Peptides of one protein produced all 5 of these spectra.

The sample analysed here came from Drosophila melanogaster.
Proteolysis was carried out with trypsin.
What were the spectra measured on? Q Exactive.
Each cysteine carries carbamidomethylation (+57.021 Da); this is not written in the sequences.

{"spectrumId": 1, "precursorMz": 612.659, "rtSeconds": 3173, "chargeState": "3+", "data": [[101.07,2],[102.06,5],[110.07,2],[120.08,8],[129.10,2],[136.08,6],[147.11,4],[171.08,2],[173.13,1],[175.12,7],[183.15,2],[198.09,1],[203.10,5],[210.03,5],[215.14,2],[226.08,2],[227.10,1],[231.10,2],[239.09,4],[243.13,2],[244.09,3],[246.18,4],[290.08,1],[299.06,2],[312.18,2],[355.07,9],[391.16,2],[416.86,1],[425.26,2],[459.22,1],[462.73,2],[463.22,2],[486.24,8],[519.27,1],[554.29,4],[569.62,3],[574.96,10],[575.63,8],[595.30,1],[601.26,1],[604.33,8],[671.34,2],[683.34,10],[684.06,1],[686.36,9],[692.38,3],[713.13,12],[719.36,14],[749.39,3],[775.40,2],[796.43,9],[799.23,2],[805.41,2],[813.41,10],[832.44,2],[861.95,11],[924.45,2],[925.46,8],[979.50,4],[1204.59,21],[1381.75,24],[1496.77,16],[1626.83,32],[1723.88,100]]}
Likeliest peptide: LPEDTRPEVISISSHR - confident
Fragment ions:
m/z 175.12: y1+
m/z 312.18: y2+
m/z 486.24: y4+
m/z 686.36: y6+
m/z 1381.75: y12+
m/z 1496.77: y13+
m/z 813.41: y14++
m/z 861.95: y15++
m/z 574.96: y15+++
m/z 519.27: b9++
m/z 554.29: y10-NH3++
m/z 183.15: a2+
m/z 102.06: Imm-E
m/z 110.07: Imm-H

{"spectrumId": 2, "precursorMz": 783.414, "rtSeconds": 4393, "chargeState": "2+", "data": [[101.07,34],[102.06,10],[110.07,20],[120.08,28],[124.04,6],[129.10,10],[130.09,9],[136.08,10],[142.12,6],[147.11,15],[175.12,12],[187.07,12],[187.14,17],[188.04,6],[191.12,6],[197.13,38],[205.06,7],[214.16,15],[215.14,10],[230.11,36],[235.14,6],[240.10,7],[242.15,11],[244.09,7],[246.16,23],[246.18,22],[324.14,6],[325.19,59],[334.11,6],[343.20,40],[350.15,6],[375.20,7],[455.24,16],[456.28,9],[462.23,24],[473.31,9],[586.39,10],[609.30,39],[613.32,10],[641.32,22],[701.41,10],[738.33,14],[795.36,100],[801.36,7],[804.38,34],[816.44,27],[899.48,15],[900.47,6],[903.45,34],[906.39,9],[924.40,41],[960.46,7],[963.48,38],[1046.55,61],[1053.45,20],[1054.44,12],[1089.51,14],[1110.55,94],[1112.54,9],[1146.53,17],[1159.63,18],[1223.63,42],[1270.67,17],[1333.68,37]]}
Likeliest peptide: ITQIFM(ox)DDLNIVK - confident
Fragment ions:
m/z 147.11: y1+
m/z 246.18: y2+
m/z 473.31: y4+
m/z 586.39: y5+
m/z 701.41: y6+
m/z 816.44: y7+
m/z 963.48: y8+
m/z 1110.55: y9+
m/z 1223.63: y10+
m/z 215.14: b2+
m/z 343.20: b3+
m/z 456.28: b4+
m/z 129.10: y1-H2O+
m/z 130.09: y1-NH3+
m/z 899.48: y8-CH4SO+
m/z 1046.55: y9-CH4SO+
m/z 1159.63: y10-CH4SO+
m/z 1333.68: y11-H2O+
m/z 197.13: b2-H2O+
m/z 325.19: b3-H2O+
m/z 187.14: a2+
m/z 120.08: Imm-F
Looks chimeric with: AFVHWYVGEGM(ox)EEGEFSEAR [z=3] - y1+ 175.12, y2+ 246.16, y3+ 375.20, b4+ 455.24, y4+ 462.23, y5+ 609.30, b5+ 641.32, y7+ 795.36, b6+ 804.38, b7+ 903.45, y8+ 924.40, y9+ 1053.45

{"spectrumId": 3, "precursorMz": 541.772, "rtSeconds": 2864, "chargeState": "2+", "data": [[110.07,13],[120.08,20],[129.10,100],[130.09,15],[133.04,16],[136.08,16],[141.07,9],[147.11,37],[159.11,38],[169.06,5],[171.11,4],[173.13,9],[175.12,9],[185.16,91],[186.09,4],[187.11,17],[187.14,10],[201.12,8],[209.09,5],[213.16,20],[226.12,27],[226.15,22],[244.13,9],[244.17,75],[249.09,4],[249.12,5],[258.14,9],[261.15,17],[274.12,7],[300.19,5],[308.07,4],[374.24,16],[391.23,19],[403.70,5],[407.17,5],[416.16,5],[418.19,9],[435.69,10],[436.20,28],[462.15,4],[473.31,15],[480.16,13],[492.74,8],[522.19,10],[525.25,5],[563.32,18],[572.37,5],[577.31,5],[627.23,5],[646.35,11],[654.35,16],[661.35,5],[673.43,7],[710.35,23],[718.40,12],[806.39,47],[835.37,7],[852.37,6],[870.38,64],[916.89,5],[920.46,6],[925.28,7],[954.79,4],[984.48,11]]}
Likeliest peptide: VLCM(ox)TAFPK - confident
Fragment ions:
m/z 147.11: y1+
m/z 244.17: y2+
m/z 391.23: y3+
m/z 563.32: y5+
m/z 710.35: y6+
m/z 870.38: y7+
m/z 435.69: y7++
m/z 213.16: b2+
m/z 129.10: y1-H2O+
m/z 130.09: y1-NH3+
m/z 226.15: y2-H2O+
m/z 646.35: y6-CH4SO+
m/z 806.39: y7-CH4SO+
m/z 852.37: y7-H2O+
m/z 403.70: y7-CH4SO++
m/z 185.16: a2+
m/z 480.16: CM(ox)TA internal
m/z 120.08: Imm-F
m/z 133.04: Imm-C(cam)

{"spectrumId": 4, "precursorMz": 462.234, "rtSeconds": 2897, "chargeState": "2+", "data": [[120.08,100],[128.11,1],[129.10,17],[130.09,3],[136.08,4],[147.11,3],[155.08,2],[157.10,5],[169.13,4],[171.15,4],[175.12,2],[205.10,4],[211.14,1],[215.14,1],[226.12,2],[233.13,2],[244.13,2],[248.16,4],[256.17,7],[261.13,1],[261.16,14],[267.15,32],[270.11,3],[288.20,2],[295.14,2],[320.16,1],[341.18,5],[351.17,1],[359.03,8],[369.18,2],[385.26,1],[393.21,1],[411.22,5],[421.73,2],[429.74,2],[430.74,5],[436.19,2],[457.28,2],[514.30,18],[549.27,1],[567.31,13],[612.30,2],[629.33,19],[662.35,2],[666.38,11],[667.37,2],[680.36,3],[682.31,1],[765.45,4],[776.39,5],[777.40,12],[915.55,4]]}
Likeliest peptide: FFDGPVNK - confident
Fragment ions:
m/z 147.11: y1+
m/z 261.16: y2+
m/z 457.28: y4+
m/z 514.30: y5+
m/z 629.33: y6+
m/z 776.39: y7+
m/z 295.14: b2+
m/z 129.10: y1-H2O+
m/z 130.09: y1-NH3+
m/z 244.13: y2-NH3+
m/z 612.30: y6-NH3+
m/z 267.15: a2+
m/z 155.08: GP internal
m/z 270.11: DGP internal
m/z 369.18: DGPV internal
m/z 120.08: Imm-F
Looks chimeric with: GVVVGVYTK [z=2] - b2+ 157.10, y2+ 248.16, b3+ 256.17, y3+ 411.22, y5+ 567.31, y7+ 765.45

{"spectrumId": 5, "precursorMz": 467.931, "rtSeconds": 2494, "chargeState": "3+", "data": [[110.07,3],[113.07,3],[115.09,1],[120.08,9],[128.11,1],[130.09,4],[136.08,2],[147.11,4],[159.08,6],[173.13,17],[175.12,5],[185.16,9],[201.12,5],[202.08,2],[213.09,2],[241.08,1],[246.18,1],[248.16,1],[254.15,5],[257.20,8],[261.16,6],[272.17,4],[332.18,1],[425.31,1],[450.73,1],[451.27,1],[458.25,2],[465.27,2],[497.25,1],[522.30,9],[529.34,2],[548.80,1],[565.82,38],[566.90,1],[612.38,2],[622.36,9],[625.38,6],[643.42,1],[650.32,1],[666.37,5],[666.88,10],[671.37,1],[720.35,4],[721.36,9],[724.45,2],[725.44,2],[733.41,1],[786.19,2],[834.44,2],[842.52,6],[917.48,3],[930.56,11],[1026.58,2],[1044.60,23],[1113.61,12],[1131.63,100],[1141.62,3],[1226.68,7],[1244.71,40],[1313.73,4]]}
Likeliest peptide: ASLSNSTVTIRPR - confident
Fragment ions:
m/z 175.12: y1+
m/z 272.17: y2+
m/z 842.52: y7+
m/z 522.30: y9++
m/z 622.36: y11++
m/z 159.08: b2+
m/z 565.82: b11++
m/z 625.38: y5-NH3+
m/z 724.45: y6-NH3+
m/z 1026.58: y9-NH3+
m/z 1113.61: y10-NH3+
m/z 1226.68: y11-NH3+
m/z 1313.73: y12-NH3+
m/z 254.15: b3-H2O+

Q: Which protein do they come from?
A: AT22944p (tous, Q8IHA3).

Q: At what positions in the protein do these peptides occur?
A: ASLSNSTVTIRPR (12-24), LPEDTRPEVISISSHR (68-83), VLCMTAFPK (288-296), ITQIFMDDLNIVK (451-463), FFDGPVNK (638-645).

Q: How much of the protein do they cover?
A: 59 of the 1171 residues, or 5%.